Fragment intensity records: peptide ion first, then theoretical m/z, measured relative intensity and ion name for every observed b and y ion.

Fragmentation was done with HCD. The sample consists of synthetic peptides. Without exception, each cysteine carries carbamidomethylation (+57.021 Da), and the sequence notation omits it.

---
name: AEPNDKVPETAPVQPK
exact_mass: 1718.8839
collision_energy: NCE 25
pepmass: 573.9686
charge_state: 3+
m_z: [147.11,201.09,244.17,284.68,320.19,483.77,541.26,639.38,654.86,711.88,740.43,754.37,760.41,966.53,1065.59]
height: [4,34,6,10,3,14,2,5,3,8,7,8,100,15,2]
annotation: ["y_1","b_2","y_2","y_5 2+","y_6 2+","y_9 2+","b_10 2+","y_6","y_12 2+","y_13 2+","y_7","b_7","y_14 2+","y_9","y_10"]

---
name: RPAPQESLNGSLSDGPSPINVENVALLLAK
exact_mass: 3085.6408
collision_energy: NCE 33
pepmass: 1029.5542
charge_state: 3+
m_z: [147.11,218.15,331.23,444.32,525.77,628.44,697.42,766.38,789.47,841.55,879.47,970.59,993.51,1050.53,1069.66,1137.56,1183.70,1250.65,1296.79,1393.84,1452.71,1509.73]
height: [53,48,61,52,21,30,92,46,23,24,58,97,48,31,36,34,85,80,28,100,98,76]
annotation: ["y_1","y_2","y_3","y_4","b_10 2+","y_6","y_13 2+","b_7","y_15 2+","y_8","b_8","y_9","b_9","b_10","y_10","b_11","y_11","b_12","y_12","y_13","b_14","b_15"]

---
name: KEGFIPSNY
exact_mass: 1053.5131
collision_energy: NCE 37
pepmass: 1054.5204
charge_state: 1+
m_z: [182.08,258.14,296.12,315.17,383.16,462.23,480.21,575.32,593.29]
height: [16,97,67,37,36,65,100,49,14]
annotation: ["y_1","b_2","y_2","b_3","y_3","b_4","y_4","b_5","y_5"]

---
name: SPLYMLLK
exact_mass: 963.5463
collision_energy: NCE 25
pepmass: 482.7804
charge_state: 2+
m_z: [147.11,185.09,260.20,298.18,373.28,390.74,439.26,461.24,504.32,592.28,667.38,705.36,780.47,818.45,877.52]
height: [8,22,5,10,4,7,100,3,13,2,43,4,48,2,5]
annotation: ["y_1","b_2","y_2","b_3","y_3","y_6 2+","y_7 2+","b_4","y_4","b_5","y_5","b_6","y_6","b_7","y_7"]

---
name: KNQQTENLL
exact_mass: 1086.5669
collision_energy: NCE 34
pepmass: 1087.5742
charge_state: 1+
m_z: [243.15,499.26,589.32,600.31,729.35,843.40,845.44,956.48]
height: [36,48,8,36,100,95,10,90]
annotation: ["b_2","b_4","y_5","b_5","b_6","b_7","y_7","b_8"]

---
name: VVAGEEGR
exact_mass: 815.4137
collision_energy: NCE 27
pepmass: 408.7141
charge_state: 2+
m_z: [175.12,199.14,232.14,270.18,361.18,547.25,618.28,717.35]
height: [7,22,4,2,2,16,100,11]
annotation: ["y_1","b_2","y_2","b_3","y_3","y_5","y_6","y_7"]

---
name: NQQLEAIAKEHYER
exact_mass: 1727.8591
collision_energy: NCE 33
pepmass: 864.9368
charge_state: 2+
m_z: [175.12,243.11,371.17,467.22,484.25,604.28,623.31,679.86,733.33,743.89,861.42,932.46,1045.54,1116.58,1245.62,1358.71,1486.76]
height: [52,100,82,23,20,39,12,14,43,14,52,97,49,74,76,65,18]
annotation: ["y_1","b_2","b_3","y_3","b_4","y_4","y_10 2+","y_11 2+","y_5","y_12 2+","y_6","y_7","y_8","y_9","y_10","y_11","y_12"]

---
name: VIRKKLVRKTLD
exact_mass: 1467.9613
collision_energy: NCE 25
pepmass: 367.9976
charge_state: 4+
m_z: [134.04,185.13,213.16,247.13,249.18,313.23,324.88,366.22,367.58,369.26,369.77,374.60,408.29,419.31,419.61,422.77,445.98,457.30,486.81,497.36,550.86,561.40,611.93,625.45,731.44,844.53]
height: [13,1,1,1,1,4,1,1,1,1,2,1,2,1,17,6,26,100,3,3,1,1,1,1,1,1]
annotation: ["y_1","b_3 2+","b_2","y_2","b_4 2+","b_5 2+","y_8 3+","y_6 2+","y_9 3+","b_3","b_6 2+","b_9 3+","b_10 3+","b_7 2+","y_10 3+","y_7 2+","b_11 3+","y_11 3+","y_8 2+","b_4","y_9 2+","b_9 2+","b_10 2+","b_5","y_6","y_7"]

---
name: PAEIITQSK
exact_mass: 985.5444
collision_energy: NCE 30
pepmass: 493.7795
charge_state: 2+
m_z: [147.11,169.10,234.14,298.14,362.20,411.22,463.25,524.31,576.34,625.36,689.42,818.46,889.50]
height: [20,86,20,78,20,33,55,12,64,5,51,100,91]
annotation: ["y_1","b_2","y_2","b_3","y_3","b_4","y_4","b_5","y_5","b_6","y_6","y_7","y_8"]